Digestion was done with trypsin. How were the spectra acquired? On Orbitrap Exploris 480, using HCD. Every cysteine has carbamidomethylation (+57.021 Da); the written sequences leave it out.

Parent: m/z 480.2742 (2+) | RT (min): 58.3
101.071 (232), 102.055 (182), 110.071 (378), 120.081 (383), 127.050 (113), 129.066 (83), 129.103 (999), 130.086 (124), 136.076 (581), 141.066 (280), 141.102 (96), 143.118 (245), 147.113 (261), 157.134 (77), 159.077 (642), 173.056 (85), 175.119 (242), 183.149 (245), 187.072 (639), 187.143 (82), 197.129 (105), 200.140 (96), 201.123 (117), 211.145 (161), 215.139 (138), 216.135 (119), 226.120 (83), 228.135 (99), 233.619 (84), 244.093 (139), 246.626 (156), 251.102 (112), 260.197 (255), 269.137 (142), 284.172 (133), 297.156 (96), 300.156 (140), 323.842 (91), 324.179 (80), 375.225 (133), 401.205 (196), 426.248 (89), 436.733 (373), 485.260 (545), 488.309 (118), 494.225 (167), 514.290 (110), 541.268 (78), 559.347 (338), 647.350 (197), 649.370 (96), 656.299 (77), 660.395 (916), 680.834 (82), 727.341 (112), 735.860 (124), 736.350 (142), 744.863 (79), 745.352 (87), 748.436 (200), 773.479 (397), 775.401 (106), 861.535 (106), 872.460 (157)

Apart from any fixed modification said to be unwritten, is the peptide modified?
The answer is no.

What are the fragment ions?
102.06 (imm E), 129.10 (y1-H2O), 130.09 (y1-NH3), 147.11 (y1), 159.08 (a2), 187.07 (b2), 260.20 (y2), 300.16 (b3), 375.23 (y3), 401.21 (b4), 488.31 (y4), 559.35 (y5), 660.40 (y6), 773.48 (y7)

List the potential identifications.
{"GEITAIDIK": "99%"}